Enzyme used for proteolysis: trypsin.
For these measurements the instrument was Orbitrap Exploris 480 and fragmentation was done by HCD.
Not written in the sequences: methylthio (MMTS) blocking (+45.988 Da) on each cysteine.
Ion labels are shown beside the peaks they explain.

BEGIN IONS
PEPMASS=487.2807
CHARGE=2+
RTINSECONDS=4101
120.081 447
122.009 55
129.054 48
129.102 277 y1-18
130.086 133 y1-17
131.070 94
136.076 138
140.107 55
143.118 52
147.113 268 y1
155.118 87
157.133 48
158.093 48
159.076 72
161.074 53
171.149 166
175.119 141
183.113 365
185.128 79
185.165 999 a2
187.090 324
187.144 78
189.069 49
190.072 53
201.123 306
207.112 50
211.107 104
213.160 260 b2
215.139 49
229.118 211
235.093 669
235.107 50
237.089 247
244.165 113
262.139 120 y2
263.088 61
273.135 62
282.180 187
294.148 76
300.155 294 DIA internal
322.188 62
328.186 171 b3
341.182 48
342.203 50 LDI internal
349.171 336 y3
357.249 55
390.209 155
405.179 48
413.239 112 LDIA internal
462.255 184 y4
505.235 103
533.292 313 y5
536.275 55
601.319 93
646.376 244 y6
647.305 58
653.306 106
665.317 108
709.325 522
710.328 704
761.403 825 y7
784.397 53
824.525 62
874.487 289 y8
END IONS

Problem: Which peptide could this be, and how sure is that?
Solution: VLDIALSDK (prob. 99%)

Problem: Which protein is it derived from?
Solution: Tetratricopeptide repeat protein (AXG93_1112s1320, A0A176WB09), residues 110 to 118.

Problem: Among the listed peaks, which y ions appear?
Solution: y1, y2, y3, y4, y5, y6, y7 and y8.

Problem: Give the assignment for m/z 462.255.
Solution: The annotation at m/z 462.255 is y4, which stands for the last 4 residues (LSDK), charge 1+.